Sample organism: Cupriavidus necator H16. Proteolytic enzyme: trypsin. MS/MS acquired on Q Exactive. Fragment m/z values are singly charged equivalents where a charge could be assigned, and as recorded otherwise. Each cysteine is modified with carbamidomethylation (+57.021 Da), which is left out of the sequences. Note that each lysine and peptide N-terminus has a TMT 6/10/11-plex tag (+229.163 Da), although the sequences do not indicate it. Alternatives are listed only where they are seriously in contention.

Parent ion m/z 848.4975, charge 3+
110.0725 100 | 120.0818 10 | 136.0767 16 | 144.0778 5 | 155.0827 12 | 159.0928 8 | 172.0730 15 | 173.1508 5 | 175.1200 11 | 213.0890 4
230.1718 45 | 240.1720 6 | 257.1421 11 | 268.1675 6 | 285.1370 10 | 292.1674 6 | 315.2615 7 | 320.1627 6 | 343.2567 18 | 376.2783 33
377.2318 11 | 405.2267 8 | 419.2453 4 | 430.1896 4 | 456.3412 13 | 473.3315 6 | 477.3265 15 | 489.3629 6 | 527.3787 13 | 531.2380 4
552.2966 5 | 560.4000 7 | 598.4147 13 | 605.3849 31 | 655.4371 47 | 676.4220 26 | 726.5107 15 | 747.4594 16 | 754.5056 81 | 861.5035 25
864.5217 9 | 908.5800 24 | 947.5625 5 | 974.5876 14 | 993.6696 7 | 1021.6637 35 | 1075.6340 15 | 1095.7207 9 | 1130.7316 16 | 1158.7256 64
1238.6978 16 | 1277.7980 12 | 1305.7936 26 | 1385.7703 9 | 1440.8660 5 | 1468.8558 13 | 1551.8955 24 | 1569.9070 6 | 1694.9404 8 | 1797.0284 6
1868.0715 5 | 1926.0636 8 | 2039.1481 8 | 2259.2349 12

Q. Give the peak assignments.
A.
  376.2783 y1
  477.3265 y2
  605.3849 y4
  676.4220 y5
  747.4594 y6
  861.5035 y7
  974.5876 y8
  1075.6340 y9
  1238.6978 y10
  1385.7703 y11
  343.2567 b1
  456.3412 b2
  527.3787 b3
  598.4147 b4
  655.4371 b5
  754.5056 b6
  908.5800 b8
  1021.6637 b9
  1158.7256 b10
  1305.7936 b11
  1468.8558 b12
  1569.9070 b13
  1797.0284 b15
  1868.0715 b16
  1551.8955 b13-H2O
  315.2615 a1
  726.5107 a6
  993.6696 a9
  1130.7316 a10
  1277.7980 a11
  1440.8660 a12
  155.0827 internal PG
  257.1421 internal HF-CO
  268.1675 internal PGL
  285.1370 internal HF
  405.2267 internal PGLH
  552.2966 internal PGLHF
  110.0725 immonium H
  120.0818 immonium F
  136.0767 immonium Y
  230.1718 tag ion

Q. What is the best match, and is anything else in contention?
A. LLAAGVPGLHFYTLNAAGATK
Match confidence: high
Other candidates: none